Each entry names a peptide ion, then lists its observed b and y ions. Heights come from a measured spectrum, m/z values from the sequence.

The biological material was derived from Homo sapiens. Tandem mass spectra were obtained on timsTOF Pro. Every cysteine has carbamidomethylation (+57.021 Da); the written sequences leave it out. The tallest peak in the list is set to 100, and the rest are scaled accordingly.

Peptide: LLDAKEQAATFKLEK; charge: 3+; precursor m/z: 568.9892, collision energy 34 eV
227.175  15 <b2>
389.239  32 <y3>
517.334  29 <y4>
582.817  100 <y10(2+)>
646.864  30 <y11(2+)>
664.403  23 <y5>
670.377  8 <b6>
682.383  25 <y12(2+)>
739.896  24 <y13(2+)>
765.451  43 <y6>
779.927  35 <b14(2+)>
836.488  27 <y7>
907.525  3 <y8>
1035.583  19 <y9>
1164.626  29 <y10>

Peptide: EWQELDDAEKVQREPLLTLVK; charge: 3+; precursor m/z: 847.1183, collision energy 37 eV
316.129  67 <b2>
444.188  52 <b3>
534.842  26 <y9(2+)>
573.230  54 <b4>
712.453  67 <y12(2+)>
783.534  57 <y7>
812.493  100 <y14(2+)>
870.007  30 <y15(2+)>
927.520  41 <y16(2+)>
984.062  78 <y17(2+)>
1048.583  67 <y18(2+)>
1091.045  81 <b18(2+)>
1112.613  73 <y19(2+)>

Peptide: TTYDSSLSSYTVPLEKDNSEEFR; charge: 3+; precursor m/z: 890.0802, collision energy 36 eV
366.166  86 <b3>
655.257  46 <b6>
682.328  53 <y11(2+)>
731.862  100 <y12(2+)>
768.341  66 <b7>
907.434  46 <y15(2+)>
1051.008  61 <y18(2+)>
1152.037  39 <y20(2+)>
1153.512  49 <y9>

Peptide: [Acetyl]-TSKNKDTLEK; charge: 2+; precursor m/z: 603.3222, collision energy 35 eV
231.098  50 <b2>
359.193  30 <b3>
473.235  89 <b4>
601.330  6 <b5>
716.357  47 <b6>
733.409  74 <y6>
817.405  75 <b7>
847.452  45 <y7>
930.489  100 <b8>

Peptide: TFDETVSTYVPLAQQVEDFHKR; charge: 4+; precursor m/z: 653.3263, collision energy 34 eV
351.688  100 <y5(2+)>
493.193  60 <b4>
587.341  52 <y4>
593.802  52 <y9(2+)>
594.241  48 <b5>
629.320  46 <y10(2+)>
685.862  58 <y11(2+)>
693.309  47 <b6>
702.368  43 <y5>
734.389  66 <y12(2+)>
831.411  24 <y6>
865.455  49 <y14(2+)>
881.389  7 <b8>
930.479  33 <y7>
959.495  46 <y16(2+)>
1058.538  79 <y8>
1059.553  20 <y18(2+)>
1186.596  16 <y9>
1257.633  48 <y10>
1467.770  32 <y12>

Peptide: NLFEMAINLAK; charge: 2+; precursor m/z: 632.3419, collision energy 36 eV
375.203  41 <b3>
445.277  40 <y4>
558.361  60 <y5>
629.398  56 <y6>
635.286  57 <b5>
706.323  32 <b6>
760.439  41 <y7>
889.481  26 <y8>
1036.550  100 <y9>
1046.534  36 <b9>

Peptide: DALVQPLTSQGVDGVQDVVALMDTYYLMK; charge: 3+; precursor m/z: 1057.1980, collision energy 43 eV
300.155  94 <b3>
399.224  90 <b4>
1053.557  100 <b10>
1064.479  70 <y8>
1347.669  41 <y11>

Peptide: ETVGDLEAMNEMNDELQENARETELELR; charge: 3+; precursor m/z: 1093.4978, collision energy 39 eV
502.214  40 <b5>
615.298  75 <b6>
680.347  95 <y11(2+)>
744.341  9 <b7>
815.378  66 <b8>
865.439  87 <y14(2+)>
946.419  20 <b9>
1045.495  49 <y17(2+)>
1110.016  68 <y18(2+)>
1167.037  100 <y19(2+)>
1232.558  49 <y20(2+)>
1268.076  52 <y21(2+)>
1332.597  60 <y22(2+)>

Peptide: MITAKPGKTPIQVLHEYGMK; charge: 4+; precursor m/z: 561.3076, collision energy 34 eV
278.153  47 <y2>
498.238  43 <y4>
552.779  100 <y9(2+)>
627.281  41 <y5>
708.371  35 <y12(2+)>
764.340  68 <y6>
800.929  66 <y14(2+)>
877.424  62 <y7>
976.492  18 <y8>
1104.551  47 <y9>
1217.635  14 <y10>
1314.688  64 <y11>

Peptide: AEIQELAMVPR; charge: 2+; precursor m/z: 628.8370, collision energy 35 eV
272.172  74 <y2>
314.171  58 <b3>
442.230  100 <b4>
502.281  8 <y4>
571.272  73 <b5>
573.318  44 <y5>
684.356  80 <b6>
686.402  59 <y6>
815.444  80 <y7>
943.503  79 <y8>
1056.587  66 <y9>

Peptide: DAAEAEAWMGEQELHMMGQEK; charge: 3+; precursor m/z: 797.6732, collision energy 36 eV
276.155  30 <y2>
387.151  67 <b4>
458.188  53 <b5>
461.235  36 <y4>
587.231  46 <b6>
592.276  58 <y5>
658.268  38 <b7>
708.816  57 <y12(2+)>
723.316  44 <y6>
774.336  53 <y13(2+)>
860.375  50 <y7>
867.376  64 <y14(2+)>
902.894  82 <y15(2+)>
967.416  67 <y16(2+)>
1002.934  64 <y17(2+)>
1058.432  67 <b19(2+)>
1067.456  100 <y18(2+)>
1230.561  36 <y10>

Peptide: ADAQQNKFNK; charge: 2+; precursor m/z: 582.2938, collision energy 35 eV
408.224  38 <y3>
514.226  34 <b5>
536.319  21 <y4>
628.269  80 <b6>
650.362  100 <y5>
778.421  18 <y6>
903.432  24 <b8>
906.479  14 <y7>
977.516  20 <y8>
1092.543  22 <y9>